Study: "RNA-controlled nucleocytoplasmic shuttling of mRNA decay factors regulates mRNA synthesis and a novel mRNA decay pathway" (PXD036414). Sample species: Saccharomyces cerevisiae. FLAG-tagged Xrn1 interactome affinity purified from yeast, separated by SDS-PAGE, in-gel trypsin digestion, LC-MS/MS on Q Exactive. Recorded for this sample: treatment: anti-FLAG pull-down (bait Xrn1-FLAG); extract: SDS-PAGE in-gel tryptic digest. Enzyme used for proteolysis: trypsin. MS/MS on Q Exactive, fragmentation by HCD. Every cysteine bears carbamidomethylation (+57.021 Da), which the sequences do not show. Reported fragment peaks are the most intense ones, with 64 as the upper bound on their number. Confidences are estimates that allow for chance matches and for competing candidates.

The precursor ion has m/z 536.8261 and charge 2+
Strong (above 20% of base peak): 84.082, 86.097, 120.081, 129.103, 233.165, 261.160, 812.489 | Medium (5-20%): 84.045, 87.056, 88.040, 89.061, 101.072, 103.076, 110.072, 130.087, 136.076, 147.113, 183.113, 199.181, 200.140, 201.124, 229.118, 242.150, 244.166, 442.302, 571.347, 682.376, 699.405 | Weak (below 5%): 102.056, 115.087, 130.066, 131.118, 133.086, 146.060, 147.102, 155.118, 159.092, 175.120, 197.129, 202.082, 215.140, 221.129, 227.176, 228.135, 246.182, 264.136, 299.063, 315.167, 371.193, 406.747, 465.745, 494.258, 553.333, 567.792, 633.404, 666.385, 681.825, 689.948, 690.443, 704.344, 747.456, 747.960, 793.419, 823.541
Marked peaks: Imm-E-H2O 84.05 | Imm-K-NH3 84.08 | Imm-L/I 86.10 | Imm-Q 101.07 | Imm-E 102.06 | Imm-F 120.08 | y1-H2O 129.10 | y1-NH3 130.09 | y1 147.11 | PV internal 197.13 | IL-CO internal 199.18 | IL internal 227.18 | a2 233.17 | LQ internal 242.15 | y2 246.18 | b2 261.16 | LQE internal 371.19 | y7^2 406.75 | y4 442.30 | y5-H2O 553.33 | y5 571.35 | y6-NH3 682.38 | y6 699.41 | y7 812.49
ID: FILQEPVVK
Est. probability: 99%
Alternative assignments: n/a
Mods: none
Chemical formula: C52H85N11O13
Monoisotopic mass: 1071.6328 Da
Bond coverage: 6 of 8
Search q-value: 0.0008
From protein: Vacuolar import and degradation protein 27 (VID27, P40157)
Residues: 250-258
Protein's organism: Saccharomyces cerevisiae
Precursor neutral mass: 1071.638 Da
Order taken from the database: F1-I2, P6-V7